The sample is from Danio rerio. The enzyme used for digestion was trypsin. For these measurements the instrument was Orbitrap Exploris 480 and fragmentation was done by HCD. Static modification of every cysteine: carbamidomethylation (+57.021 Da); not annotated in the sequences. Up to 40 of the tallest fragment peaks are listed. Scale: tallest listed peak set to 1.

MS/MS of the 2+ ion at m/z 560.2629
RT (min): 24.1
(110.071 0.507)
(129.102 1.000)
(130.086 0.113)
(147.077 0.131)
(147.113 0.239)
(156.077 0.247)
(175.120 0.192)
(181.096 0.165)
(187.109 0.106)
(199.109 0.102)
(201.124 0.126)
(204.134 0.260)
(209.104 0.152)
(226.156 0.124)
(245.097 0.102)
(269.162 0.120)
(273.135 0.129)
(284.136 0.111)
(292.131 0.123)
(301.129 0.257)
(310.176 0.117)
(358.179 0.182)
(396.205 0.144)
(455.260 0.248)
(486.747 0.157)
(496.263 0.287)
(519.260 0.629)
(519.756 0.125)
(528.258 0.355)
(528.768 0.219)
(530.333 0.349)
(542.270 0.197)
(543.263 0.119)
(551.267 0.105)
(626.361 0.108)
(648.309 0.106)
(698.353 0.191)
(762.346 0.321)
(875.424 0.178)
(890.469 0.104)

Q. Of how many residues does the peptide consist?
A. 10 residues long.

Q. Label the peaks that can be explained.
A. 129.102: y1-H2O, 130.086: y1-NH3, 147.113: y1, 181.096: b2-CH4SO, 187.109: y2-NH3, 204.134: y2, 245.097: b2, 358.179: b3, 455.260: y5-CH4SO, 486.747: y9 2+, 519.260: y5, 551.267: p-H2O 2+, 648.309: y6, 762.346: y7, 875.424: y8

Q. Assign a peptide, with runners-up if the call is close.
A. {"M[+15.9949]PINEPAM[+15.9949]GK": 0.99}

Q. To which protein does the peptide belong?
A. 4-hydroxyphenylpyruvate dioxygenase (hpd, Q6TGZ5), residues 239 to 248 (shared; other genes: 2).

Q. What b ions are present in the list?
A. b2 and b3.